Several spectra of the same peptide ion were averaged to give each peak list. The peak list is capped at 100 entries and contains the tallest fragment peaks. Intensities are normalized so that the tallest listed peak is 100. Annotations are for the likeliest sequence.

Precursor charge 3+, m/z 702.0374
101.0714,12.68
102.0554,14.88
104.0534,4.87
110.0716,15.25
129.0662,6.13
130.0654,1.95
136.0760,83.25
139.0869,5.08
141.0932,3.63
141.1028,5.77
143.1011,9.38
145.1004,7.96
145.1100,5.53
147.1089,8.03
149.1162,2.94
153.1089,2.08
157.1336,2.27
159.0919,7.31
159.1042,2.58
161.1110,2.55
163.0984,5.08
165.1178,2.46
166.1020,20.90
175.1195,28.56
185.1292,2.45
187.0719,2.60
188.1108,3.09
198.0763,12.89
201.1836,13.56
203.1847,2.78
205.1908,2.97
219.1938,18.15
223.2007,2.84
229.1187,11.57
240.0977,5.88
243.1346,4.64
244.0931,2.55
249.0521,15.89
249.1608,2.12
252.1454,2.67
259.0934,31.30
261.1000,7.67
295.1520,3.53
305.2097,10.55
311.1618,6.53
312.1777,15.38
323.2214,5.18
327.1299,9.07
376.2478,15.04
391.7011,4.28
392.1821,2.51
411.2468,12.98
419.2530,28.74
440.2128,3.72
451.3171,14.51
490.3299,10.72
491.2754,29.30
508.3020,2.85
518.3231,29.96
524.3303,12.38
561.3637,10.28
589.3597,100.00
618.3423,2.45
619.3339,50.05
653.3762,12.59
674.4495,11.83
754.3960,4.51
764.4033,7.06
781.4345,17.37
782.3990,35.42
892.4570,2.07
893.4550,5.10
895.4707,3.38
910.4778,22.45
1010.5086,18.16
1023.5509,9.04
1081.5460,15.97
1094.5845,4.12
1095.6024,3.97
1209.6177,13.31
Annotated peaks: [(175.1195, "y1 +R"), (312.1777, "y2 +H"), (411.2468, "y3 +V"), (524.3303, "y4 +I"), (653.3762, "y5 +E"), (781.4345, "y6 +Q"), (910.4778, "y7 +E"), (1023.5509, "y8 +L"), (1094.5845, "y9 +A"), (1209.6177, "y10 +D"), (376.2478, "b1 +[iTRAQ8plex]-A"), (491.2754, "b2 +D"), (619.3339, "b3 +Q"), (782.3990, "b4 +Y"), (895.4707, "b5 +L"), (1010.5086, "b6 +D"), (1081.5460, "b7 +A"), (295.1520, "y2-NH3"), (892.4570, "y7-H2O"), (893.4550, "y7-NH3"), (764.4033, "b4-H2O"), (754.3960, "a4"), (157.1336, "int. AL-CO"), (185.1292, "int. AL"), (187.0719, "int. DA"), (229.1187, "int. LD"), (243.1346, "int. LE"), (244.0931, "int. DQ"), (392.1821, "int. YLD"), (101.0714, "immonium Q"), (102.0554, "immonium E"), (110.0716, "immonium H"), (136.0760, "immonium Y"), (305.2097, "tag ion"), (1095.6024, "y9 iso1")]
Putative peptide: [iTRAQ8plex]-ADQYLDALEQEIVHR
Estimated confidence: 0.99
Modifications: an iTRAQ 8-plex tag on the N-terminus
Chemical formula: C85[13C]7H146N25[15N]O30
Calculated monoisotopic mass: 2103.0903 Da
Matched intensity: 52%
Organism: Escherichia coli
Order taken from the database: none

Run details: The sample originates from Escherichia coli. Fragmentation: HCD.